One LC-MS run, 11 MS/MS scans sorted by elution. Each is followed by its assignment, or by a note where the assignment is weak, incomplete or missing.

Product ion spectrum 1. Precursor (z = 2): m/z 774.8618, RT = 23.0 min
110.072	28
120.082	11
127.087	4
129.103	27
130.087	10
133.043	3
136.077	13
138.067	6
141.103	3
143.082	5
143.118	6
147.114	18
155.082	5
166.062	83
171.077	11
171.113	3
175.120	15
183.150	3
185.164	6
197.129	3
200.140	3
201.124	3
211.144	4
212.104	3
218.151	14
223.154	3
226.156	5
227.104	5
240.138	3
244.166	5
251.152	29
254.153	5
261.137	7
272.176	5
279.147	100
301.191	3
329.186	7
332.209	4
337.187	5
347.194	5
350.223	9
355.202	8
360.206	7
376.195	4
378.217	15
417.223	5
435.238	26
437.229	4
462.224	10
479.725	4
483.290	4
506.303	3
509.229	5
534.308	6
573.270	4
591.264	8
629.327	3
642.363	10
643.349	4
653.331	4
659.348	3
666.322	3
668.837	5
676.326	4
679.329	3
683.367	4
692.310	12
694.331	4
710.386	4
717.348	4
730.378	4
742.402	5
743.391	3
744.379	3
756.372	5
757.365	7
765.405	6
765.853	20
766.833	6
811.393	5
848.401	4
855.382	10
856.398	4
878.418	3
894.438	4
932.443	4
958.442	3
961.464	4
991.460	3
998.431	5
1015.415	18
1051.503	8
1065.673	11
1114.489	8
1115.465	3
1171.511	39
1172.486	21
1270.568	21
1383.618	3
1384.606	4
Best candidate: [+27.9949]-HLVGVC[+57.0215]YTEDEAK, probable
Calculated monoisotopic mass: 1547.6926 Da
Protein: Cytochrome c1, heme protein, mitochondrial (CYC1, P08574)
Residues: 134-146
Neutral mass: 1547.709 Da
Labelled peaks: 110.072 = imm(H), 129.103 = y1-H2O, 130.087 = y1-NH3, 133.043 = imm(C(cam)), 136.077 = imm(Y), 138.067 = a1, 147.114 = y1, 166.062 = b1, 200.140 = y2-H2O, 201.124 = y2-NH3, 218.151 = y2, 251.152 = a2, 261.137 = b2-H2O, 279.147 = b2, 329.186 = y3-H2O, 347.194 = y3, 350.223 = a3, 360.206 = b3-H2O, 378.217 = b3, 417.223 = b4-H2O, 435.238 = b4, 462.224 = y4, 479.725 = b8++, 534.308 = b5, 591.264 = y5, 676.326 = b6-H2O, 692.310 = y6, 694.331 = b6, 765.853 = parent-H2O++, 855.382 = y7, 958.442 = b8, 1015.415 = y8, 1114.489 = y9, 1171.511 = y10, 1270.568 = y11, 1384.606 = b12-H2O

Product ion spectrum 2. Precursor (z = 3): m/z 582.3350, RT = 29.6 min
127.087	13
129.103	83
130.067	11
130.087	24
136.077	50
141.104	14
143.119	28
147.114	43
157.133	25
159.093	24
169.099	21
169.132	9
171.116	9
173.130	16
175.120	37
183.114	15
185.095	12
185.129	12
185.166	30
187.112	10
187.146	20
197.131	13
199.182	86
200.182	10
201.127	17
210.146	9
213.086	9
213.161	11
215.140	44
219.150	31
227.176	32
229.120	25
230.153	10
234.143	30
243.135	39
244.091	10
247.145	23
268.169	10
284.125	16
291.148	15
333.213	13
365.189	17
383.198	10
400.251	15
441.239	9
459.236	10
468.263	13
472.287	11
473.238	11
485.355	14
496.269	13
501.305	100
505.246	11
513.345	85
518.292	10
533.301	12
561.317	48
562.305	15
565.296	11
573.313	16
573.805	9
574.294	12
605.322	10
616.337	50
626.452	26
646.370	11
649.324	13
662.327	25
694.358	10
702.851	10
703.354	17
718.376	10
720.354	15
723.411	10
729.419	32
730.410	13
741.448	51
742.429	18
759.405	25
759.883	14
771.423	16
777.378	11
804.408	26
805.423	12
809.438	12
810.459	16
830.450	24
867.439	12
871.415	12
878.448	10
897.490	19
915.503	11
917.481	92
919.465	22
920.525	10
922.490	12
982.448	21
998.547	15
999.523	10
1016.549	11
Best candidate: K[+14.0157]GSLLIDSSTIDPAVSK, probable
Calculated monoisotopic mass: 1743.9618 Da
Protein: 3-hydroxyisobutyrate dehydrogenase, mitochondrial (HIBADH, P31937)
Residues: 125-141
Neutral mass: 1743.983 Da
Labelled peaks: 129.103 = y1-H2O, 130.087 = y1-NH3, 147.114 = y1, 183.114 = b2-NH3, 234.143 = y2, 284.125 = DPA internal, 333.213 = y3, 400.251 = b4, 501.305 = y5, 513.345 = b5, 616.337 = y6, 729.419 = y7, 741.448 = b7, 810.459 = b8-H2O, 830.450 = y8, 897.490 = b9-H2O, 915.503 = b9, 917.481 = y9, 998.547 = b10-H2O, 999.523 = b10-NH3, 1016.549 = b10

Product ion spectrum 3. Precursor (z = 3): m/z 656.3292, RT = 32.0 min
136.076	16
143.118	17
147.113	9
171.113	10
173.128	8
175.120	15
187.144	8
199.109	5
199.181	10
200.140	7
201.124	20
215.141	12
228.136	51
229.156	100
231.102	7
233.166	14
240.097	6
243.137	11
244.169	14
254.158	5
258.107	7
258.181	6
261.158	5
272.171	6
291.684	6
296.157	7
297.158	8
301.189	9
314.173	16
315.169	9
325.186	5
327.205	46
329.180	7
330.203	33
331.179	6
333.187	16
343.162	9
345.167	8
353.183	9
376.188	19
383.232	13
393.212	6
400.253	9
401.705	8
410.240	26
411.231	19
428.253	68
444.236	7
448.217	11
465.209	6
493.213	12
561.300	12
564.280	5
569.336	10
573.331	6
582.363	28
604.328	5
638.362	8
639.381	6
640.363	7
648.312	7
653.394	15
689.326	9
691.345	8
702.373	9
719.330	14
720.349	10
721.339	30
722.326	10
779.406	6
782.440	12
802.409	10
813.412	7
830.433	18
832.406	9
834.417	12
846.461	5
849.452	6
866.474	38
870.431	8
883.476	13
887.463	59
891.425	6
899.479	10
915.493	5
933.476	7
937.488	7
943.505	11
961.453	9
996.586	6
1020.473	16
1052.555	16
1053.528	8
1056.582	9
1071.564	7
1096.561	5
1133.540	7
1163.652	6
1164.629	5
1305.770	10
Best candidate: NLNEK[+14.0157]DYELLC[+57.0215]LDGTR, uncertain; or NLNE[+14.0157]KDYELLC[+57.0215]LDGTR, outside chance; or NLNEKD[+14.0157]YELLC[+57.0215]LDGTR, outside chance
Protein: Serotransferrin (TF, P02787)
Residues: 572-587
Neutral mass: 1965.966 Da
Labelled peaks under the best match: 136.076 = imm(Y), 175.120 = y1, 200.140 = a2, 228.136 = b2, 333.187 = y3, 448.217 = y4, 561.300 = y5, 721.339 = y6, 834.417 = y7, 870.431 = y14++, 891.425 = b7, 1020.473 = b8, 1133.540 = b9

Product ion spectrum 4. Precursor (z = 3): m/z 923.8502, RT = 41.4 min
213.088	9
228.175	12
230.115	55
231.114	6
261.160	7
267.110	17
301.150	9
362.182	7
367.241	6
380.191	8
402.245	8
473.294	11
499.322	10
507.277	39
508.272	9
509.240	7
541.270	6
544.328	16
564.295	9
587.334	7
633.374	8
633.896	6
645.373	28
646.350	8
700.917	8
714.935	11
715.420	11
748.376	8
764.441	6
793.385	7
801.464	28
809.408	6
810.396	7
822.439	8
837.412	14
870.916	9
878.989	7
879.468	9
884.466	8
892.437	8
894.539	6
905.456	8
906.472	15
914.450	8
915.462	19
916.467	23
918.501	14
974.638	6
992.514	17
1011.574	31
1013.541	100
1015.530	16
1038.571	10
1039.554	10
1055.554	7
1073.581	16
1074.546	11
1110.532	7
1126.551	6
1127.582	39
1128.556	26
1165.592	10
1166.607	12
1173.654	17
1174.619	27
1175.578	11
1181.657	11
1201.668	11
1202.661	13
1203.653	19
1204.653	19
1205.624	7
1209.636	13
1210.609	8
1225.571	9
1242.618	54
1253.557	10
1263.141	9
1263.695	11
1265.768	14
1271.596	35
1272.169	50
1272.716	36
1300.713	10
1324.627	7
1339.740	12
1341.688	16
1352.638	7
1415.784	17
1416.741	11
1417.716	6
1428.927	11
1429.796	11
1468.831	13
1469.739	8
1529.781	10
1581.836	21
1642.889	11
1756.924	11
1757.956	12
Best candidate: VKPIRPIGIFSGYVDNPDK[+27.9949]TAANIR, probable
Calculated monoisotopic mass: 2768.4973 Da
Protein: Acyl-coenzyme A synthetase ACSM2A, mitochondrial (ACSM2A, Q08AH3)
Residues: 414-438
Neutral mass: 2768.529 Da
Labelled peaks: 228.175 = b2, 402.245 = y3, 507.277 = y9++, 544.328 = y5, 564.295 = y10++, 645.373 = y6, 714.935 = b13++, 764.441 = b14++, 801.464 = y7, 878.989 = b16++, 916.467 = y8, 918.501 = b17-H2O++, 974.638 = b9, 1013.541 = y9, 1110.532 = y10-NH3, 1127.582 = y10, 1166.607 = y21++, 1225.571 = y11-NH3, 1242.618 = y11, 1263.141 = y23-NH3++, 1265.768 = b12, 1324.627 = y12-NH3, 1341.688 = y12

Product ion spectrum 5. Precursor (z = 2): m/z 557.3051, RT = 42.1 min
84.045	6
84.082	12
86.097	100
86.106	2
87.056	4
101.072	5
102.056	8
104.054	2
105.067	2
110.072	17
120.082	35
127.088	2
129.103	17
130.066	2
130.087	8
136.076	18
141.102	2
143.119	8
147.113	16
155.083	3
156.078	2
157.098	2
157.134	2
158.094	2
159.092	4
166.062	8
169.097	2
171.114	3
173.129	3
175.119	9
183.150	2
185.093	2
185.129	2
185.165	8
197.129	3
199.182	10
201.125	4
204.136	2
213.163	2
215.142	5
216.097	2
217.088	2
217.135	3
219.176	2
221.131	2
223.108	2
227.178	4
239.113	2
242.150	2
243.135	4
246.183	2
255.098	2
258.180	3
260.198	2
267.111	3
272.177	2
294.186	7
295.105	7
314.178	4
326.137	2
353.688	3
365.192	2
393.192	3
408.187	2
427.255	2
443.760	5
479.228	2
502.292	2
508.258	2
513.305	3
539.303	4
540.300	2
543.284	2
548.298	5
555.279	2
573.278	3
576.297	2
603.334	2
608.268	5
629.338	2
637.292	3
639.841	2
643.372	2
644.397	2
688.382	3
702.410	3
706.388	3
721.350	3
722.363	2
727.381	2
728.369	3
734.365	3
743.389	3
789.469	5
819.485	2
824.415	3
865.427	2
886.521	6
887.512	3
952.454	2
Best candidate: [+27.9949]-HELAEIVFK, favoured
Neutral mass: 1112.596 Da
Labelled peaks: 84.045 = imm(E-H2O), 84.082 = imm(K-NH3), 86.097 = imm(L/I), 102.056 = imm(E), 110.072 = imm(H), 120.082 = imm(F), 129.103 = y1-H2O, 130.087 = y1-NH3, 147.113 = y1, 157.134 = LA-CO internal, 166.062 = b1, 185.129 = LA internal, 185.165 = IV-CO internal, 213.163 = IV internal, 243.135 = EL internal, 267.111 = a2, 294.186 = y2, 295.105 = b2, 408.187 = b3, 427.255 = LAEI internal, 479.228 = b4, 548.298 = parent-H2O++, 608.268 = b5, 721.350 = b6, 819.485 = y7

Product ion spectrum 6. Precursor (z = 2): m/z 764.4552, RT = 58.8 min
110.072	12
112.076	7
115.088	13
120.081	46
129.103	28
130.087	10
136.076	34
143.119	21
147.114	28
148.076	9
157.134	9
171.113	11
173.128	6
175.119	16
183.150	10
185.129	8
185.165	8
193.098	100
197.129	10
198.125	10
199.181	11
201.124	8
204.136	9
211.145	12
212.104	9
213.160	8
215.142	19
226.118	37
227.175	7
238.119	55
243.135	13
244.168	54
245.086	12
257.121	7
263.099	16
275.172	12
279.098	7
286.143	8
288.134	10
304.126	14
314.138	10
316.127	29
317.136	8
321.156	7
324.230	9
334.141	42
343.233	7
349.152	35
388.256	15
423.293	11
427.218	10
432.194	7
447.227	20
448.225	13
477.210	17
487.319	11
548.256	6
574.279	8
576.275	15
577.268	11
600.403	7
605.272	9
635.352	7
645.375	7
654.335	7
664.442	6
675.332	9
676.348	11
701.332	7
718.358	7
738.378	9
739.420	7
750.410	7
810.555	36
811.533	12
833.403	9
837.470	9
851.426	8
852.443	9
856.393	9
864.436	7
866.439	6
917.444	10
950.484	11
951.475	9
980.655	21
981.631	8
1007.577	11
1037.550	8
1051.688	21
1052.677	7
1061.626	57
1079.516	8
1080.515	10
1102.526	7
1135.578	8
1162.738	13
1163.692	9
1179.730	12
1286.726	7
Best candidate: [+57.0215]-YQQAGLPLIVLAGK, favoured
Neutral mass: 1526.896 Da
Labelled peaks: 129.103 = y1-H2O, 130.087 = y1-NH3, 136.076 = imm(Y), 147.114 = y1, 193.098 = a1, 204.136 = y2, 275.172 = y3, 321.156 = a2, 324.230 = LPL internal, 349.152 = b2, 388.256 = y4, 477.210 = b3, 487.319 = y5, 548.256 = b4, 600.403 = y6, 605.272 = b5, 701.332 = b6-NH3, 718.358 = b6, 810.555 = y8, 980.655 = y10, 1051.688 = y11, 1162.738 = y12-NH3, 1179.730 = y12

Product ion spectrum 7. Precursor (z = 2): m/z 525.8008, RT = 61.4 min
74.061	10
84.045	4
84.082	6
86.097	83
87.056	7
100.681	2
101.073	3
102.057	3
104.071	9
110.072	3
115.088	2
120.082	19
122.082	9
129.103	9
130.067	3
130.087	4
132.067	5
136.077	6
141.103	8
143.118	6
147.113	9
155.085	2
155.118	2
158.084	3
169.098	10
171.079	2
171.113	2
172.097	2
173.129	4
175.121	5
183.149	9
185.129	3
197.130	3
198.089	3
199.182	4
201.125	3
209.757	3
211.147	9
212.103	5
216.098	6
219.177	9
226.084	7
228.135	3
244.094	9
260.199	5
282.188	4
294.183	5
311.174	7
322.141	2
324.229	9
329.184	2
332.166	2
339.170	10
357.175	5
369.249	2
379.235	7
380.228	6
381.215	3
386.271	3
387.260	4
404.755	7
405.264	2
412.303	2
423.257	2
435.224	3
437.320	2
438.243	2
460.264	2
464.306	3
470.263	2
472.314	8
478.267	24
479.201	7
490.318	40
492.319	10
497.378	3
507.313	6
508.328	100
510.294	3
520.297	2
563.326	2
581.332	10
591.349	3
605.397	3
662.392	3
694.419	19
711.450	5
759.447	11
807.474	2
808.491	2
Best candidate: [+27.9949]-AGSILASYLK, favoured; or AGS[+27.9949]ILASYLK, outside chance
Protein: Sodium/mannose cotransporter SLC5A10 (SLC5A10, A0PJK1)
Residues: 299-308
Neutral mass: 1049.587 Da
Labelled peaks under the best match: 84.082 = imm(K-NH3), 86.097 = imm(L/I), 129.103 = y1-H2O, 130.087 = y1-NH3, 136.077 = imm(Y), 147.113 = y1, 216.098 = a3, 226.084 = b3-H2O, 244.094 = b3, 260.199 = y2, 322.141 = ASY internal, 329.184 = a4, 339.170 = b4-H2O, 357.175 = b4, 423.257 = y3, 435.224 = LASY internal, 470.263 = b5, 510.294 = y4, 563.326 = y5-H2O, 581.332 = y5, 694.419 = y6

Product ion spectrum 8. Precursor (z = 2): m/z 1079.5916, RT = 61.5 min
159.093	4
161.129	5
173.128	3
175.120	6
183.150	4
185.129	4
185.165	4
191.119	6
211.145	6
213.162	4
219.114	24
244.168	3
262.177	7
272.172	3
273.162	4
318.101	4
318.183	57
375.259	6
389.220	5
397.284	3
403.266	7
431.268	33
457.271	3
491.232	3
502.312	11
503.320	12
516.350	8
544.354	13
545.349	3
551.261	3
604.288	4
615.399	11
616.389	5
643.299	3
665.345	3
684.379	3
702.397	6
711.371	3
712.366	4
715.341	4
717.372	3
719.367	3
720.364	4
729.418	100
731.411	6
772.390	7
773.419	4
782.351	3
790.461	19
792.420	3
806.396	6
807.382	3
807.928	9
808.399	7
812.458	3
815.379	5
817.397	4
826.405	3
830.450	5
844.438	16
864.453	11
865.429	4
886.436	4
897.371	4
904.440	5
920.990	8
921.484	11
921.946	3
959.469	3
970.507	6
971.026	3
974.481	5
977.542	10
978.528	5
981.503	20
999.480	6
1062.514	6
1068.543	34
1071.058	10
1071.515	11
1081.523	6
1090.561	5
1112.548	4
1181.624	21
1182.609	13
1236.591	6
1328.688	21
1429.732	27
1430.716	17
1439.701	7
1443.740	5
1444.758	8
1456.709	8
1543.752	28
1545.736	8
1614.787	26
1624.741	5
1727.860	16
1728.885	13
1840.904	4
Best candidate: no confident match
Neutral mass: 2157.169 Da

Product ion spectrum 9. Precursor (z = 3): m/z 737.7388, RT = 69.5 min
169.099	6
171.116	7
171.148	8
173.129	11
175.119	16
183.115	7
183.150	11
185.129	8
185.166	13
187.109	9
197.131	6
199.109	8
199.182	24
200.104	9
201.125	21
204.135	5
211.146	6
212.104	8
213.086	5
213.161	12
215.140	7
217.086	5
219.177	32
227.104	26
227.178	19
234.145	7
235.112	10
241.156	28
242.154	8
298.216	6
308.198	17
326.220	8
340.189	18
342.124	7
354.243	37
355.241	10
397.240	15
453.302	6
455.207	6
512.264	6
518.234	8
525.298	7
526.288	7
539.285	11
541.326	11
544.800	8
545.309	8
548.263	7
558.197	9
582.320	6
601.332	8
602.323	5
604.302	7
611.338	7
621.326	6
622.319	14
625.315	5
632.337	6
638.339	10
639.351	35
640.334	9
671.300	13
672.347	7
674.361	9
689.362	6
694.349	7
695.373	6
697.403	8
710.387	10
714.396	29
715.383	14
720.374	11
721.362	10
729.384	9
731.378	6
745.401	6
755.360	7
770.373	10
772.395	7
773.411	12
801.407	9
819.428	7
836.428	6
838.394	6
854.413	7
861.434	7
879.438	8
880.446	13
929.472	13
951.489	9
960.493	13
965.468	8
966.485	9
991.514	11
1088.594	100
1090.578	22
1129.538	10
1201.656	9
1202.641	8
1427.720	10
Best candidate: [+27.9949]-VLIVSEDPELPYMRPPLSK, probable
Calculated monoisotopic mass: 2210.1657 Da
Protein: Apoptosis-inducing factor 1, mitochondrial (AIFM1, O95831)
Residues: 159-177
Neutral mass: 2210.195 Da
Labelled peaks: 213.161 = a2, 234.145 = y2, 241.156 = b2, 308.198 = PPL internal, 340.189 = PEL internal, 354.243 = b3, 453.302 = b4, 541.326 = y5, 544.800 = y9++, 548.263 = PYMR internal, 601.332 = y10++, 695.373 = y18+++, 714.396 = y12++, 836.428 = y14++, 929.472 = y16++, 1088.594 = y9, 1201.656 = y10, 1202.641 = b11-H2O

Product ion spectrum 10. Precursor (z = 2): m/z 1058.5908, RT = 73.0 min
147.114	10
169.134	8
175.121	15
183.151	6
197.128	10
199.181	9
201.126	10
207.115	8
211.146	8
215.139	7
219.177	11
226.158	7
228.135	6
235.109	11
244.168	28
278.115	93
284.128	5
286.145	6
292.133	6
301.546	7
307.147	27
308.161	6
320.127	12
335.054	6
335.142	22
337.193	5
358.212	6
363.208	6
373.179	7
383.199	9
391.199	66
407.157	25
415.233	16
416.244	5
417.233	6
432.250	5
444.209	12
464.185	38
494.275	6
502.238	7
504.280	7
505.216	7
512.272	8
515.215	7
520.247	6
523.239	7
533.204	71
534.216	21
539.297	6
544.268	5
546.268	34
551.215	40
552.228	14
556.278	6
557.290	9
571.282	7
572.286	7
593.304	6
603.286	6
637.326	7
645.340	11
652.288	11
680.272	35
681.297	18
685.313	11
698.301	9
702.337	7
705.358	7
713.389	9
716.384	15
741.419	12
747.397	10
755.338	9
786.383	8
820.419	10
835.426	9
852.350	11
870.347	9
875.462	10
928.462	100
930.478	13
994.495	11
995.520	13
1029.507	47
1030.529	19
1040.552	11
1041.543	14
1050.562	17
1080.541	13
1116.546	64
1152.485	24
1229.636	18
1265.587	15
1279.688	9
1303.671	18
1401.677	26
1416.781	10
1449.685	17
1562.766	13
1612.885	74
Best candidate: YNIIPVLSDILQESVKEK[+27.9949], uncertain; or YNIIPVLSDILQESVK[+27.9949]EK, uncertain
Protein: V-type proton ATPase subunit H (ATP6V1H, Q9UI12)
Residues: 263-280
Neutral mass: 2115.167 Da
Labelled peaks under the best match: 278.115 = b2, 286.145 = y2-H2O, 363.208 = a3, 391.199 = b3, 432.250 = y3, 504.280 = b4, 747.397 = y6, 875.462 = y7, 1303.671 = y11, 1416.781 = y12, 1612.885 = y14

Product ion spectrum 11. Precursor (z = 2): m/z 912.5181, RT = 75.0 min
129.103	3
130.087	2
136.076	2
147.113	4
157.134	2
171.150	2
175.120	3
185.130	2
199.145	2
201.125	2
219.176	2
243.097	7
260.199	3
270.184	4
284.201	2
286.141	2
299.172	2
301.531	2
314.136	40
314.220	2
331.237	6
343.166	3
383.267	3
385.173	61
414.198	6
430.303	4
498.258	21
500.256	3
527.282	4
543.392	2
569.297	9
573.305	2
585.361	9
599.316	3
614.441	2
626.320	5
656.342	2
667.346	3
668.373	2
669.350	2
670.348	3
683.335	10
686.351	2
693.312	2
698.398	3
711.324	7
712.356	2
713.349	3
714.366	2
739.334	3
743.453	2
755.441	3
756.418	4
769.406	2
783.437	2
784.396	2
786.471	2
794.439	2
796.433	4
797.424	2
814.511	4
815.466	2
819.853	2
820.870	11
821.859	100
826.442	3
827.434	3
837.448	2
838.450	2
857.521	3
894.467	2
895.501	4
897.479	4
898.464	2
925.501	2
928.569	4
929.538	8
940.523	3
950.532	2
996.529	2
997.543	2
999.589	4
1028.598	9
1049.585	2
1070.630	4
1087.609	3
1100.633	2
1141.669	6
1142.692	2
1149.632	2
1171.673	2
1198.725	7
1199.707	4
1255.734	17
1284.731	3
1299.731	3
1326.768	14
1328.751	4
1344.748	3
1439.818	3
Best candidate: [+27.9949]-DVAAIAGGLVDAEALVALK, probable
Calculated monoisotopic mass: 1823.0040 Da
Protein: NADH-ubiquinone oxidoreductase 75 kDa subunit, mitochondrial (NDUFS1, P28331)
Residues: 337-355
Neutral mass: 1823.022 Da
Labelled peaks: 129.103 = y1-H2O, 130.087 = y1-NH3, 147.113 = y1, 157.134 = AI-CO internal, 185.130 = AI internal, 243.097 = b2, 260.199 = y2, 270.184 = GLV internal, 284.201 = ALV internal, 286.141 = a3, 299.172 = IAGG internal, 314.136 = b3, 331.237 = y3, 385.173 = b4, 430.303 = y4, 498.258 = b5, 543.392 = y5, 569.297 = b6, 626.320 = b7, 683.335 = b8, 743.453 = y7, 796.433 = b9, 814.511 = y8, 895.501 = b10, 929.538 = y9, 1028.598 = y10, 1141.669 = y11, 1198.725 = y12, 1255.734 = y13, 1326.768 = y14, 1439.818 = y15

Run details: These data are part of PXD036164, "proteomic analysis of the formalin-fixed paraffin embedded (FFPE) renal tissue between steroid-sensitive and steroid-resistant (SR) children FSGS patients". Organism(s): Homo sapiens. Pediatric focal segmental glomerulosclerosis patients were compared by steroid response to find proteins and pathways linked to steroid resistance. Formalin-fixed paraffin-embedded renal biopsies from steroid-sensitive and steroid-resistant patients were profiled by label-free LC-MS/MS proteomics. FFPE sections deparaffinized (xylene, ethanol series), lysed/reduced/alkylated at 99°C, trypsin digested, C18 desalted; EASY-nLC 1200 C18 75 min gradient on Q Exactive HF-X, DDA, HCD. The protease used was trypsin. Precursor fragmentation: HCD.